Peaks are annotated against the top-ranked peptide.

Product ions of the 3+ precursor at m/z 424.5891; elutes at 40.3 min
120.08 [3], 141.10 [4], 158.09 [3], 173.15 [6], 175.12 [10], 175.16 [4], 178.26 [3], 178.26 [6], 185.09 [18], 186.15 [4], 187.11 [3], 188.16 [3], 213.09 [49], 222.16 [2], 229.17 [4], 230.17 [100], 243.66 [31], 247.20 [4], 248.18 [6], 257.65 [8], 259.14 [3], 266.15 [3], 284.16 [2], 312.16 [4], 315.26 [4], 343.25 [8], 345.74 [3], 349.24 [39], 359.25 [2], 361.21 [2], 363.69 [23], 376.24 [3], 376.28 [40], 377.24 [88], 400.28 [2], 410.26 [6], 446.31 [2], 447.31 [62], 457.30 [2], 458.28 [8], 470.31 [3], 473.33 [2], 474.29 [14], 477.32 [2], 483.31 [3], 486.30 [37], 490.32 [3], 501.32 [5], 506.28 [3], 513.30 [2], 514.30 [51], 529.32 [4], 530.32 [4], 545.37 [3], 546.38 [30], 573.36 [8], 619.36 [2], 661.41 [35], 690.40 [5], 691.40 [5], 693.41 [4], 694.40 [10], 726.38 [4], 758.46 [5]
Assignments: 376.28 y1, 447.31 y2, 546.38 y3, 661.41 y4, 758.46 y5, 377.24 b1, 514.30 b2, 257.65 b2(2+), 726.38 b4, 363.69 b4(2+), 359.25 y1-NH3, 349.24 a1, 486.30 a2, 185.09 int. PD-CO, 213.09 int. PD, 312.16 int. PDV, 120.08 imm(F), 230.17 cleaved tag
Candidates:
#1 [TMT6plex]-FHPDVAK[TMT6plex] (prob. 0.99)
Chemical formula: C54[13C]8H96N12[15N]2O14
Intensity explained: 73%
Cleavages seen: 6 of 6
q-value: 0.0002
Protein match: Kinesin light chain (Klc2, G3I2F0)
Species: Cricetulus griseus

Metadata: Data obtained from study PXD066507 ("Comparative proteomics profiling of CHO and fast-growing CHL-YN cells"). This sample is of Cricetulus griseus origin. Protease used: trypsin. Fragmentation: HCD; instrument: Orbitrap Fusion Lumos.